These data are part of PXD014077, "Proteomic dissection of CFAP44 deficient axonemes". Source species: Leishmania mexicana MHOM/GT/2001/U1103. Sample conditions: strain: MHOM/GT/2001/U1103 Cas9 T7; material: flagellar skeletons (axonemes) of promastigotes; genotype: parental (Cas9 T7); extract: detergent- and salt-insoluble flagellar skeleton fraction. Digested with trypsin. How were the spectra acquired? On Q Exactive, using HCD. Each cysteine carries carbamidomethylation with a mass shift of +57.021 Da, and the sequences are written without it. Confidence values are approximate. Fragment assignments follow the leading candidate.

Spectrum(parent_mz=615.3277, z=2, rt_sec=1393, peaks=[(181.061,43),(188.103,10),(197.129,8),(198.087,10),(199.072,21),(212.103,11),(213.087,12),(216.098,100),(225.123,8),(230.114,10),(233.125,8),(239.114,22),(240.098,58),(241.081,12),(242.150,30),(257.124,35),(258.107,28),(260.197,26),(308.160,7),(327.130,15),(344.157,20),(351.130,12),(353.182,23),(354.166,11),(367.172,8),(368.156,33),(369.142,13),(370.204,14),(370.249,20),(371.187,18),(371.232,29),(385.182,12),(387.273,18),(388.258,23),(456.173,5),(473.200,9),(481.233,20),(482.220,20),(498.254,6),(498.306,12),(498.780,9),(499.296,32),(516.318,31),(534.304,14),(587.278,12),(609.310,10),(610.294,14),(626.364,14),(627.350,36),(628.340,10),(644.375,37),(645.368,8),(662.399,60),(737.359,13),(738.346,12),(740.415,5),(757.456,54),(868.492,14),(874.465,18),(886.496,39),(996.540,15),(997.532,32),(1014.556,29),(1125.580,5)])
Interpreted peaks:
188.10,a2+
198.09,b2-H2O+
199.07,b2-NH3+
216.10,b2+
230.11,internal QE-CO
240.10,internal QE-H2O
242.15,internal LQ
257.12,internal QQ
258.11,internal QE
260.20,y2+
327.13,b3-NH3+
344.16,b3+
371.23,y3-NH3+
385.18,internal QQQ
388.26,y3+
456.17,b4-NH3+
473.20,b4+
498.31,y4-H2O+
498.78,y8-H2O++
516.32,y4+
627.35,y5-NH3+
644.38,y5+
757.46,y6+
868.49,y7-H2O+
886.50,y7+
996.54,y8-H2O+
997.53,y8-NH3+
1014.56,y8+
1125.58,y9-NH3+
Candidate sequences:
1) SQQELQQQLK (confidence 99%)
Mods: none; Elemental formula: C51H88N16O19; Calculated monoisotopic mass: 1228.6412 Da; Error: -0.3 ppm; Protein: Plectin (LMXM_21_0825, E9AV52); Taxon: Leishmania mexicana; Observed mass: 1228.641 Da; Order not shown by the fragments: S1-Q2, L9-K10